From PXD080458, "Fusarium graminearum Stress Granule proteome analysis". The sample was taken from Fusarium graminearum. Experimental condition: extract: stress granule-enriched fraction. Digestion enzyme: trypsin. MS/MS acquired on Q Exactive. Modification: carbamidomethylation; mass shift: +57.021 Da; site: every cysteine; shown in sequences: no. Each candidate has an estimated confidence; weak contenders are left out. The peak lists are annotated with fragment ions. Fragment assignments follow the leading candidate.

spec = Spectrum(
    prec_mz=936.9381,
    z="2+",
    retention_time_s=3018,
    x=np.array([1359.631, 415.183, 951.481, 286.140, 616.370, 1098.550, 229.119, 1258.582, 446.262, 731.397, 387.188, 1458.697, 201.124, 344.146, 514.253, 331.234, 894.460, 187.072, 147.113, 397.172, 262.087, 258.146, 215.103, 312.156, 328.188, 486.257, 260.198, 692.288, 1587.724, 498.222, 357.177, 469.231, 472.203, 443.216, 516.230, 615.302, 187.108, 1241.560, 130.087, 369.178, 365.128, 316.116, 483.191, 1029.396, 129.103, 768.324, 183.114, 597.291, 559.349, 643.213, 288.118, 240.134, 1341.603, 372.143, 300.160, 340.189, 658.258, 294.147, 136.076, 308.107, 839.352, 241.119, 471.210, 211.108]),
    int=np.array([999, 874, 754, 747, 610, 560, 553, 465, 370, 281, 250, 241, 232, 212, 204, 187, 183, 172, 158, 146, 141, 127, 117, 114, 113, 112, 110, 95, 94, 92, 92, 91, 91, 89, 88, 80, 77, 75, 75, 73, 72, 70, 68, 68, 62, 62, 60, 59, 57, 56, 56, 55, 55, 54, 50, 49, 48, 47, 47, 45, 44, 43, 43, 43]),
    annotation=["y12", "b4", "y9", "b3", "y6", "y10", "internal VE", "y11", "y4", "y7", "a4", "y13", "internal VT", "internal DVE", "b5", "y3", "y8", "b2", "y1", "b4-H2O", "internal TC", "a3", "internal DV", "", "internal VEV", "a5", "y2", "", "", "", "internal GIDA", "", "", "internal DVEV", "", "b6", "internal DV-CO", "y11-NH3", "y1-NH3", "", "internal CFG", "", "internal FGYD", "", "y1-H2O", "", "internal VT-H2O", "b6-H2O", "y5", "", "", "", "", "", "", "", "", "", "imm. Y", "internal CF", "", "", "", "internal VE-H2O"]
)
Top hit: ADVEVTCFGYDGIDAIK
Confidence: secure, 99%
Modifications: only the fixed ones
Calculated monoisotopic mass: 1871.8611 Da
Precursor mass error: +0.3 ppm
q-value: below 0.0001
Measured neutral mass: 1871.862 Da